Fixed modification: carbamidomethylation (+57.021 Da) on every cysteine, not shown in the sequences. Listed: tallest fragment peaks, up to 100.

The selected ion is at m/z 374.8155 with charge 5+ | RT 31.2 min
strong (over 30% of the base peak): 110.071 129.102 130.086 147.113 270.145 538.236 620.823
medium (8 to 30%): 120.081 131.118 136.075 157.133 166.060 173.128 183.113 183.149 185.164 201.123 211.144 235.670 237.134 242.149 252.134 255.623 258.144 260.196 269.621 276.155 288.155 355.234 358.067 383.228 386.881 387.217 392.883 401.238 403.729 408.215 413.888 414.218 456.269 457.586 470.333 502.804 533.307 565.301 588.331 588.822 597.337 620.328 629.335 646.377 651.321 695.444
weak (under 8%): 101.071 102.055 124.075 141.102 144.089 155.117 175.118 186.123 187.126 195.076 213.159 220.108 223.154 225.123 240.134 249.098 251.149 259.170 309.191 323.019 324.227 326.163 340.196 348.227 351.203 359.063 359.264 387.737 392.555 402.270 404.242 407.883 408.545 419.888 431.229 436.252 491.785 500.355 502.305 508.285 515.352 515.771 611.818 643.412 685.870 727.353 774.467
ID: LSSLVIQM(+15.99)AHKEIKEK
Certainty: near certain, 99%
Other possibilities: nothing close
Mods: oxidation on M8 | Calculated monoisotopic mass: 1869.0394 Da | Precursor error: +0.9 ppm | Intensity explained: 45% | Source protein: A-kinase anchor protein 4 (AKAP4, Q5JQC9) | Position in protein: 224-239 | Species: Homo sapiens | Measured neutral mass: 1869.041 Da | Residues the ladder does not order: L1-S2, I13-K14
Identified fragments:
101.071 Imm-Q
102.055 Imm-E
110.071 Imm-H
129.102 y1-H2O
130.086 y1-NH3
147.113 y1
173.128 a2
183.113 b2-H2O
201.123 b2
258.144 y2-H2O
259.170 y4++
270.145 b3-H2O
276.155 y2
288.155 b3
383.228 b4-H2O
387.737 y6++
401.238 b4
419.888 y10+++
456.269 y7++
457.586 y11+++
491.785 y8++
508.285 internal-HKEI
533.307 y9-CH4SO++
565.301 y9++
597.337 y10-CH4SO++
620.328 y10-H2O++
620.823 y10-NH3++
629.335 y10++
646.377 y5
685.870 y11++
774.467 y6

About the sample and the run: The sample was sourced from Homo sapiens. Conditions of this sample: material: ejaculated spermatozoa. Protease for the digest: trypsin. Tandem mass spectra were obtained by HCD.